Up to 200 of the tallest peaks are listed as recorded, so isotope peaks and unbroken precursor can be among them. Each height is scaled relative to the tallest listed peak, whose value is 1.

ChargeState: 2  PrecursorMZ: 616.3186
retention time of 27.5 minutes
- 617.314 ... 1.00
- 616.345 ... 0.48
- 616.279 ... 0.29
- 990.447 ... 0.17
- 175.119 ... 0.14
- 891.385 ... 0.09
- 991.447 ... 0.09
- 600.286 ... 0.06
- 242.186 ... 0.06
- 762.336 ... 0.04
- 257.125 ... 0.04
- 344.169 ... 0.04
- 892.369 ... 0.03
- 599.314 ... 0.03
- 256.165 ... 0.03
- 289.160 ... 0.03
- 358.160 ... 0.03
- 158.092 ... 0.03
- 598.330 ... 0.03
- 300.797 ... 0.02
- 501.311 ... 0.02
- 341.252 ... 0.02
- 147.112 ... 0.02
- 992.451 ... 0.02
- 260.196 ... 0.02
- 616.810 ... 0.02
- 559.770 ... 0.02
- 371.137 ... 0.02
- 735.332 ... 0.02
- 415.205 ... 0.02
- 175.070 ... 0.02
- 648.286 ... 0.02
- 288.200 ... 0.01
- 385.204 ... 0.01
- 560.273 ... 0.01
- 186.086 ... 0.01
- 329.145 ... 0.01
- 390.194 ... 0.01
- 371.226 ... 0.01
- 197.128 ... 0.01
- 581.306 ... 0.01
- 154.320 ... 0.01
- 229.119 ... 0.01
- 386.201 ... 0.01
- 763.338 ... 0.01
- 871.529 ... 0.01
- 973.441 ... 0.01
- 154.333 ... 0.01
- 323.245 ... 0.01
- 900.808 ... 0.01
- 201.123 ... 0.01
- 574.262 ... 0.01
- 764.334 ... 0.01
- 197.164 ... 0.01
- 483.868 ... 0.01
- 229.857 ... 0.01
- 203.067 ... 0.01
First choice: IKVENTEENR 0.99
PTMs: none; Molecular formula: C50H86N16O20; Theoretical neutral mass: 1230.6204 Da; Bonds covered: 7 of 9; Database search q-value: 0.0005; Source protein: Fructose-bisphosphate aldolase B (Aldob, P00884); Species: Rattus norvegicus; Measured neutral mass: 1230.623 Da
Fragment assignments: 158.092 = y1-NH3, 175.119 = y1, 201.123 = int. VE-CO, 229.119 = int. VE, 242.186 = b2, 289.160 = y2, 323.245 = b3-H2O, 341.252 = b3, 559.770 = y9(2+), 560.273 = y9(2+) M+1, 648.286 = y5, 762.336 = y6, 763.338 = y6 M+1, 891.385 = y7, 990.447 = y8, 991.447 = y8 M+1, 992.451 = y8 M+2

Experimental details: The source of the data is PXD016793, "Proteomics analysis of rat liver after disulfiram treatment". The sample derives from Rattus norvegicus. Sample details: strain: Sprague-Dawley; material: liver; treatment: none (standard diet alone); dose: 0 mg/kg body weight; medium: standard diet; time: 12 weeks. Digestion enzyme: trypsin. These are HCD spectra acquired on Q Exactive.